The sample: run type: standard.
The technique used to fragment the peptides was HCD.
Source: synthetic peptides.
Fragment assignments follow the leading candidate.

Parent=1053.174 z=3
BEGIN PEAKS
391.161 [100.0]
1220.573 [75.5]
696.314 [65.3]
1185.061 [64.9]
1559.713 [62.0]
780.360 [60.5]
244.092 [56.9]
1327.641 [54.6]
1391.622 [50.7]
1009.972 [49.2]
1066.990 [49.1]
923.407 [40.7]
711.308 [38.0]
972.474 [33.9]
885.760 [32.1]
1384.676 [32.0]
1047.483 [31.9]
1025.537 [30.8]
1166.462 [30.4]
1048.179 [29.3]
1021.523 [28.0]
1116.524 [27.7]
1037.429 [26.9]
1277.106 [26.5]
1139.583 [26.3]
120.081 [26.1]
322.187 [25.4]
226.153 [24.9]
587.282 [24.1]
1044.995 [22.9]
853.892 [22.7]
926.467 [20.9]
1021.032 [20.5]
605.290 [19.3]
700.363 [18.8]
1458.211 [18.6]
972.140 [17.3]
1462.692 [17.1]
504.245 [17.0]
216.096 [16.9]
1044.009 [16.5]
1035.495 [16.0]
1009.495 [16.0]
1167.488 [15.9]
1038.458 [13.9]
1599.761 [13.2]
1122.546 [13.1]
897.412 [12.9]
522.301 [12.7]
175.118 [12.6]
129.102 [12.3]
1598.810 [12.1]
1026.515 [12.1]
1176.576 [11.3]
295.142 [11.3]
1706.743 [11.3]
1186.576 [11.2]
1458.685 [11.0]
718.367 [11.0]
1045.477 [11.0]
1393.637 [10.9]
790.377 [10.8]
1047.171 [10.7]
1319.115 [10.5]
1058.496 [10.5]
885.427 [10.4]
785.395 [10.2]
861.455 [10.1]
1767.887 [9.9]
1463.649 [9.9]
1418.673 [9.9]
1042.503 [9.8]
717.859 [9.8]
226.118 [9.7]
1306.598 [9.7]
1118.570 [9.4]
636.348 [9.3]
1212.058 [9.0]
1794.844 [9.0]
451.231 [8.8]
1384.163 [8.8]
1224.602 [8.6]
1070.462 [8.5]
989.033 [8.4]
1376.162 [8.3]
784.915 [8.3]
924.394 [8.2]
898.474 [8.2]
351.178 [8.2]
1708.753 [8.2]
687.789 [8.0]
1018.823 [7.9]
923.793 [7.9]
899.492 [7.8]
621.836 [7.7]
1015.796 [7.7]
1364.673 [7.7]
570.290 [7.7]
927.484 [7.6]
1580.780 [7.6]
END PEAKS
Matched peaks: 175.118 y1 +R, 322.187 y2 +F, 451.231 y3 +E, 226.118 y3^2, 711.308 y5 +ME, 923.407 y7 +PD, 1037.429 y8 +N, 1166.462 y9 +E, 1391.622 y11 +PK, 696.314 y11^2, 1559.713 y13 +PA, 780.360 y13^2, 853.892 y14^2 +F, 897.412 y15^2 +S, 1009.972 y17^2 +PQ, 1066.990 y18^2 +N, 1116.524 y19^2 +V, 1185.061 y20^2 +H, 1220.573 y21^2 +A, 1277.106 y22^2 +L, 1327.641 y23^2 +T, 1384.163 y24^2 +I, 972.140 y25^3 +F, 244.092 b2 +NE, 391.161 b3 +F, 504.245 b4 +I, 605.290 b5 +T, 718.367 b6 +L, 926.467 b8 +AH, 1025.537 b9 +V, 1139.583 b10 +N, 570.290 b10^2, 1364.673 b12 +PQ, 1598.810 b14 +SF, 1418.673 b25^2, 1212.058 y21-NH3^2, 1319.115 y23-NH3^2, 587.282 b5-H2O, 700.363 b6-H2O, 1122.546 b10-NH3, 717.859 b13-NH3^2, 1580.780 b14-H2O, 216.096 a2, 898.474 a8, 1047.171 precursor-H2O^3, 1047.483 precursor-NH3^3, 226.153 internal PK, 351.178 internal HVN, 120.081 Imm-F, 972.474 y25^3 iso1
Suggested sequence: NEFITLAHVNPQSFPAPKENPDMEEFR (99%)
Mods: none; Chemical formula: C141H209N37O44S; Monoisotopic mass: 3156.4975 Da; Intensity explained: 69%; Cleavages seen: 20 of 26; Precursor neutral mass: 3156.500 Da